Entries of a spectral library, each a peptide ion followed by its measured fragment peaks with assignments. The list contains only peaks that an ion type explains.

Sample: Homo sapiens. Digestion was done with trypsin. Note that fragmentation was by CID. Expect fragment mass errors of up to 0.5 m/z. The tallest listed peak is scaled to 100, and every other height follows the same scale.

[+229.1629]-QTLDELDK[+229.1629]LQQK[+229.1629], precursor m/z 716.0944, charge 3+
666.12; 37 "y7^2"
687.33; 100 "b4"
688.37; 49 "b4+i"
701.62; 52 "b8^2"
710.39; 36 "precursor-H2O^3"
757.97; 41 "b9^2"
816.53; 33 "b5"
822.21; 36 "b10^2"
886.34; 33 "b11^2 or y11-H2O^2"
895.26; 60 "y11^2"
1044.54; 87 "b7"
1045.52; 59 "b7+i"
Confidence in the match: 99%